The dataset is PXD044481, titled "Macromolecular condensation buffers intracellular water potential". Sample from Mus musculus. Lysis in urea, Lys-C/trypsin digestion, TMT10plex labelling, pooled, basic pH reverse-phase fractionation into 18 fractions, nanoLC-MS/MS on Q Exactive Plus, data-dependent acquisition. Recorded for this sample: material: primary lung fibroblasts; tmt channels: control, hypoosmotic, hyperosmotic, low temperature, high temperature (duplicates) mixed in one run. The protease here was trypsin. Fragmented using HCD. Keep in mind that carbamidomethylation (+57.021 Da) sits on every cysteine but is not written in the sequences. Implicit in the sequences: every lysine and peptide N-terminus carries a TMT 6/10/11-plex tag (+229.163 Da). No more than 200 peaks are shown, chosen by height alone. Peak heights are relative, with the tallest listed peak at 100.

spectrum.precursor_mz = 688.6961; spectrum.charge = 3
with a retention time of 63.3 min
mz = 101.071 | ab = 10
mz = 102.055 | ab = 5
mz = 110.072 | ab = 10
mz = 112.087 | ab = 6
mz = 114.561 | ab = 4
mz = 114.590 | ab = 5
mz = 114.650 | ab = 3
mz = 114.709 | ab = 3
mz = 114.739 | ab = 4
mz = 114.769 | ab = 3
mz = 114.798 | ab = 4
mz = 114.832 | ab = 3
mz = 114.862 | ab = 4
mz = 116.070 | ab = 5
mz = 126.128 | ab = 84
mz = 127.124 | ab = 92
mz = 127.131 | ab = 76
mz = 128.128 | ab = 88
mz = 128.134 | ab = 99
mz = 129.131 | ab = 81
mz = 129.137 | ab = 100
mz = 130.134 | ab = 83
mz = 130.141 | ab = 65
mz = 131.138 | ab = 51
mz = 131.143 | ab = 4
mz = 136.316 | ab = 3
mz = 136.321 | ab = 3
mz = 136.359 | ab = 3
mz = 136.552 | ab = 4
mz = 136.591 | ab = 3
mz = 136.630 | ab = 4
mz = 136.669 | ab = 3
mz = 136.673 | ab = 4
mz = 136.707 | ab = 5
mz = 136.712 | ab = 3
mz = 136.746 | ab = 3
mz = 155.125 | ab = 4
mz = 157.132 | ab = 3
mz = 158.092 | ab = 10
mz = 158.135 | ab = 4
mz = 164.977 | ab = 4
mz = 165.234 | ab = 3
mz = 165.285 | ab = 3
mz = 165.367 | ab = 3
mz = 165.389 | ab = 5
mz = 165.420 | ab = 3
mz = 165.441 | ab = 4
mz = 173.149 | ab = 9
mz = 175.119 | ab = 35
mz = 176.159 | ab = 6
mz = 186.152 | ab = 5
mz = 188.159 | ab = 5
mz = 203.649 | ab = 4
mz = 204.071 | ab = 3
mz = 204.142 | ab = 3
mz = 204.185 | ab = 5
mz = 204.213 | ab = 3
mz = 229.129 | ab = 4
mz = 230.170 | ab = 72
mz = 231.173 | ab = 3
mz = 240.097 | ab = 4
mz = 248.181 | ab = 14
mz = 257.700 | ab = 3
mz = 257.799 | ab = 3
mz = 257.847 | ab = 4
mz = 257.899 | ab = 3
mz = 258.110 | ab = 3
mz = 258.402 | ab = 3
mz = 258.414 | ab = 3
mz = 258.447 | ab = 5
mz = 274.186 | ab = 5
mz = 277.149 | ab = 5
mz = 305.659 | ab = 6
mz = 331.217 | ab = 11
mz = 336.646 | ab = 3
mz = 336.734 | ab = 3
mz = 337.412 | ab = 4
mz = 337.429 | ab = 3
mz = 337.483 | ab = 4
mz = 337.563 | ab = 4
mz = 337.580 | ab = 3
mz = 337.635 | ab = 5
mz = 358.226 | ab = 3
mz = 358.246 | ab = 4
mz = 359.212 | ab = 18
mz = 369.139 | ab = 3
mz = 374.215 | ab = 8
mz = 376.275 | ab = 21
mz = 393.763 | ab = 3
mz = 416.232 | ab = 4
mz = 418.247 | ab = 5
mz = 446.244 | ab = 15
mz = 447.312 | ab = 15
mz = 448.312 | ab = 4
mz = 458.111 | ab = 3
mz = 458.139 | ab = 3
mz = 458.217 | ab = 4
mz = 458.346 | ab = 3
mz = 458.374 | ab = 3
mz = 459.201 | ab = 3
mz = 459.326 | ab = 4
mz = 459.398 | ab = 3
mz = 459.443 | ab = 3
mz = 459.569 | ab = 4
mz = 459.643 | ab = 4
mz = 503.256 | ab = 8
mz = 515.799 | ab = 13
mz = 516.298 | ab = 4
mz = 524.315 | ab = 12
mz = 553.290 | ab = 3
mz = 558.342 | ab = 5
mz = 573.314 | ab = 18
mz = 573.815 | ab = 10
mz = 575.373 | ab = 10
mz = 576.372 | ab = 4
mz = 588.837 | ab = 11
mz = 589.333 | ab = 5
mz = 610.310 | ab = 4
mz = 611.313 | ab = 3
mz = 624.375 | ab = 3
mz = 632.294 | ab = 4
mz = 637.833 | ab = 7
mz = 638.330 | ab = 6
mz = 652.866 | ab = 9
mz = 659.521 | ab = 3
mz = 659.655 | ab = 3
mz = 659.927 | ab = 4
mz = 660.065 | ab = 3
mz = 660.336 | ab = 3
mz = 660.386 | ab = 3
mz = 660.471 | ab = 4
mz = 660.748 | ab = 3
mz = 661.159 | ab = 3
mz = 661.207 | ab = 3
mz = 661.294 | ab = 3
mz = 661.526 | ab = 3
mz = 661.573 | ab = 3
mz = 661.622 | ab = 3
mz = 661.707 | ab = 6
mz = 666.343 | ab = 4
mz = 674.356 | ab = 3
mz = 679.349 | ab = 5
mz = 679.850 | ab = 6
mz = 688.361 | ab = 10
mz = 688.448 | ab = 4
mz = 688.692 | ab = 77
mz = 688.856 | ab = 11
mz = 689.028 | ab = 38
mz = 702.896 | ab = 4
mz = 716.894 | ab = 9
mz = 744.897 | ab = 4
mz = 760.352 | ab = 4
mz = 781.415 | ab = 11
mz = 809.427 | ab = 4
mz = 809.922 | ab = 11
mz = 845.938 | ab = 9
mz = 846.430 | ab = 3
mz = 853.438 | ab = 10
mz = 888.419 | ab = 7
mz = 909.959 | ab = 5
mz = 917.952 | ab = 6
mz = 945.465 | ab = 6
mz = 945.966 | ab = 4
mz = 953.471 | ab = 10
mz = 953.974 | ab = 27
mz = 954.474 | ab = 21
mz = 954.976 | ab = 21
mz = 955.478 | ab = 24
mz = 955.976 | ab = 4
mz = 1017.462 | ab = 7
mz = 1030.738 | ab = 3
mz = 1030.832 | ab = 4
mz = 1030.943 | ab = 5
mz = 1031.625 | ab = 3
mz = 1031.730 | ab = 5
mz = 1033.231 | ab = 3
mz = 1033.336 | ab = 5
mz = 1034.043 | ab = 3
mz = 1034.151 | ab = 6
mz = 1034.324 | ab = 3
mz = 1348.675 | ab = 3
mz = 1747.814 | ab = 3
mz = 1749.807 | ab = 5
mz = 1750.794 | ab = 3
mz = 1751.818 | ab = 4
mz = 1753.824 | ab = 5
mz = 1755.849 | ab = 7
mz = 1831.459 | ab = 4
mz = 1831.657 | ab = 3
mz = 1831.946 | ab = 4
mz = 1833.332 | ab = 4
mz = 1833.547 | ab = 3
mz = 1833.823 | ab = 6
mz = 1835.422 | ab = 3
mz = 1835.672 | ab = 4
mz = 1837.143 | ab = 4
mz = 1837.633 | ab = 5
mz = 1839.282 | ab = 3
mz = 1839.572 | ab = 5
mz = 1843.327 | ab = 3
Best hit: ESPFKEQQEEQAR (99%)
Modified residues: only the fixed ones | Calculated monoisotopic mass: 2063.0689 Da | Mass error: -1.2 ppm | Matched intensity: 63% | Cleavages seen: 10 of 12 | From protein: Laminin subunit beta-1 (Lamb1, P02469) | Residues: 1364-1376 | Neutral mass: 2063.066 Da
Peak identities:
* 101.07 = imm Q
* 102.06 = imm E
* 112.09 = imm R-NH3
* 126.13 = reporter ion
* 127.12 = reporter ion
* 127.13 = reporter ion
* 128.13 = reporter ion
* 128.13 = reporter ion
* 129.13 = reporter ion
* 129.14 = reporter ion
* 130.13 = reporter ion
* 130.14 = reporter ion
* 131.14 = reporter ion
* 131.14 = reporter ion
* 158.09 = y1-NH3
* 175.12 = y1
* 229.13 = y2-NH3
* 230.17 = cleaved tag
* 231.17 = cleaved tag isotope
* 331.22 = a1
* 359.21 = b1
* 374.22 = y3
* 418.25 = a2
* 446.24 = b2
* 503.26 = y4
* 515.80 = b5-NH3^2+
* 516.30 = b5-NH3^2+ isotope
* 524.32 = b5^2+
* 588.84 = b6^2+
* 589.33 = b6^2+ isotope
* 632.29 = y5
* 652.87 = b7^2+
* 679.35 = y9-NH3^2+
* 679.85 = y9-NH3^2+ isotope
* 688.69 = p^3+
* 689.03 = p^3+ isotope
* 716.89 = b8^2+
* 760.35 = y6
* 781.42 = b9^2+
* 809.92 = y11^2+
* 845.94 = b10^2+
* 853.44 = y12^2+
* 888.42 = y7
* 909.96 = b11^2+
* 1017.46 = y8